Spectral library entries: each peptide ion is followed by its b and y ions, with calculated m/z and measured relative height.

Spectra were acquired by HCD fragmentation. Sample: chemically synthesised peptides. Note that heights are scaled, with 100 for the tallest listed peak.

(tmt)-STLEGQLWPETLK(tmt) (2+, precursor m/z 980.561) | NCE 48
- 317.202(90) b1
- 376.276(78) y1
- 418.250(100) b2
- 489.360(24) y2
- 531.334(49) b3
- 590.407(22) y3
- 660.377(64) b4
- 717.398(50) b5
- 719.450(8) y4
- 816.503(31) y5
- 845.457(78) b6
- 958.541(13) b7

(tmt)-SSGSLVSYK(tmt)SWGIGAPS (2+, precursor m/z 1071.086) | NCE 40
- 203.103(92) y2
- 317.202(55) b1
- 404.234(27) b2
- 461.256(21) b3
- 548.288(100) b4
- 661.372(100) b5
- 684.400(63) b9++
- 727.916(66) b10++
- 760.440(79) b6
- 820.956(30) b11++
- 840.962(6) y14++
- 847.472(49) b7
- 849.467(99) b12++
- 906.009(19) b13++
- 934.520(39) b14++
- 970.038(10) b15++
- 1010.536(15) b8

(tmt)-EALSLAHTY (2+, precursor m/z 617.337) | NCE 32
- 182.081(10) y1
- 283.129(6) y2
- 359.213(2) b1
- 420.188(8) y3
- 430.250(4) b2
- 476.277(19) b7++
- 491.225(1) y4
- 526.801(24) b8++
- 543.334(7) b3
- 630.366(23) b4
- 814.487(100) b6
- 951.546(3) b7

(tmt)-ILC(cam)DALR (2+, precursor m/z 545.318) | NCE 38
- 175.119(85) y1
- 288.203(4) y2
- 343.254(36) b1
- 359.240(100) y3
- 456.338(21) b2
- 474.267(5) y4
- 616.369(7) b3
- 634.298(6) y5
- 731.396(73) b4
- 747.382(21) y6
- 802.433(31) b5
- 915.517(10) b6

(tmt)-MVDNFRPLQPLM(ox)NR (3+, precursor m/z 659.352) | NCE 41
- 175.119(57) y1
- 289.162(20) y2
- 361.211(48) b1
- 460.279(30) b2
- 496.763(32) b6++
- 545.289(4) b7++
- 575.306(100) b3
- 601.831(35) b8++
- 644.353(4) y10++
- 646.334(7) y5
- 665.861(61) b9++
- 689.349(61) b4
- 701.375(5) y11++
- 714.387(14) b10++
- 770.929(13) b11++
- 774.393(2) y6
- 808.422(17) y13++
- 836.417(23) b5
- 844.447(5) b12++
- 887.477(2) y7
- 984.530(4) y8
- 992.518(2) b6
- 1089.571(2) b7
- 1202.655(1) b8
- 1330.714(2) b9

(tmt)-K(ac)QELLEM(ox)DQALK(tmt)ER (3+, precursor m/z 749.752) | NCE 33
- 175.119(24) y1
- 264.671(1) b2++
- 304.162(3) y2
- 329.192(5) b3++
- 331.213(2) y3++
- 385.734(5) b4++
- 387.755(3) y4++
- 400.276(21) b1
- 423.274(5) y5++
- 442.276(5) b5++
- 487.303(100) y6++
- 506.797(3) b6++
- 528.334(9) b2
- 544.817(7) y7++
- 618.334(6) y8++
- 657.377(17) b3
- 661.419(2) y3
- 682.856(1) y9++
- 737.376(1) b10++
- 739.398(2) y10++
- 770.461(19) b4
- 774.503(3) y4
- 795.940(3) y11++
- 883.545(9) b5
- 924.490(3) y13++
- 972.547(1) b12++
- 973.599(3) y6
- 1012.588(8) b6
- 1037.069(3) b13++
- 1088.626(2) y7
- 1274.650(3) b8

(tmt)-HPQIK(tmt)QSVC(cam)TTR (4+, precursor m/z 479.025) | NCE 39
- 175.119(24) y1
- 184.118(6) b1++
- 276.167(5) y2
- 296.674(35) b3++
- 353.216(4) b4++
- 354.899(15) b5+++
- 367.229(100) b1
- 377.214(11) y3
- 397.585(5) b6+++
- 464.282(3) b2
- 516.291(5) y11+++
- 531.845(9) b5++
- 537.245(38) y4
- 592.340(12) b3
- 595.874(4) b6++
- 604.835(45) y8++
- 636.313(15) y5
- 639.390(4) b7++
- 661.377(32) y9++
- 723.345(23) y6
- 725.406(9) y10++
- 773.932(2) y11++
- 851.404(15) y7

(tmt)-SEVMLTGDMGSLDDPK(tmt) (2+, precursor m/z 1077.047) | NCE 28
- 317.202(2) b1
- 376.276(11) y1
- 446.245(4) b2
- 473.328(100) y2
- 545.313(6) b3
- 588.355(11) y3
- 676.354(6) b4
- 789.438(8) b5
- 816.466(2) y5
- 890.485(5) b6
- 960.520(2) y7
- 1062.534(10) b8
- 1091.560(7) y8
- 1263.609(2) y10
- 1565.739(3) b13
- 1608.781(2) y13
- 1680.766(10) b14

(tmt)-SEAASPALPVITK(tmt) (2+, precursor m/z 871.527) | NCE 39
- 317.202(16) b1
- 376.276(43) y1
- 446.245(45) b2
- 450.310(2) y6++
- 477.323(52) y2
- 517.282(50) b3
- 588.319(69) b4
- 590.407(39) y3
- 675.351(93) b5
- 689.476(5) y4
- 772.404(7) b6
- 786.529(100) y5
- 843.441(57) b7
- 899.613(14) y6
- 956.525(35) b8
- 970.650(3) y7
- 1053.578(1) b9
- 1067.703(28) y8
- 1152.646(4) b10
- 1154.735(4) y9
- 1225.772(2) y10
- 1265.730(2) b11
- 1296.809(2) y11

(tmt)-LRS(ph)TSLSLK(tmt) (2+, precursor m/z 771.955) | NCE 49
- 343.254(98) b1
- 376.276(100) y1
- 489.360(28) y2
- 499.355(44) b2
- 576.392(33) y3
- 689.476(7) y4
- 776.508(11) y5
- 877.556(7) y6

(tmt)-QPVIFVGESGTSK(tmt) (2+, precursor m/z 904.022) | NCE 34
- 358.229(100) b1
- 376.276(13) y1
- 455.282(6) b2
- 463.308(9) y2
- 554.350(23) b3
- 564.355(4) y3
- 621.377(9) y4
- 667.434(20) b4
- 708.409(17) y5
- 725.411(3) y12++
- 814.502(12) b5
- 837.452(5) y6
- 894.473(31) y7
- 913.571(8) b6
- 970.592(2) b7
- 993.541(12) y8
- 1099.635(3) b8
- 1140.610(15) y9
- 1253.694(6) y10
- 1352.762(1) y11
- 1449.815(17) y12

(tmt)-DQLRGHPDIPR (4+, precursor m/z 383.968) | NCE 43
- 136.589(2) y2++
- 175.119(93) y1
- 193.132(2) y3++
- 272.172(93) y2
- 299.171(12) y5++
- 345.197(59) b1
- 371.724(56) b4++
- 383.539(4) b8+++
- 385.256(100) y3
- 400.235(19) b5++
- 468.764(22) b6++
- 473.256(41) b2
- 474.262(9) y8++
- 500.283(75) y4
- 517.291(1) b7++
- 574.804(4) b8++
- 586.340(14) b3
- 597.336(11) y5
- 734.394(2) y6
- 799.462(6) b5

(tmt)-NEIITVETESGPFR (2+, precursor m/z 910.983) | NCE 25
- 175.119(36) y1
- 344.213(34) b1
- 473.256(95) b2
- 476.262(12) y4
- 563.294(80) y5
- 586.340(100) b3
- 692.336(12) y6
- 699.424(78) b4
- 793.384(51) y7
- 800.472(26) b5
- 899.540(44) b6
- 922.427(39) y8
- 1021.495(19) y9
- 1028.583(46) b7
- 1122.543(59) y10
- 1129.630(11) b8
- 1235.627(42) y11
- 1258.673(34) b9
- 1348.711(27) y12

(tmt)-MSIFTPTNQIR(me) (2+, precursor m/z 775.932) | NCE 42
- 189.135(100) y1
- 302.219(9) y2
- 361.211(60) b1
- 448.243(90) b2
- 544.320(9) y4
- 561.327(59) b3
- 708.395(67) b4
- 742.421(25) y6
- 809.443(70) b5
- 843.468(9) y7
- 990.537(22) y8
- 1007.543(6) b7
- 1103.621(11) y9
- 1121.586(7) b8
- 1190.653(16) y10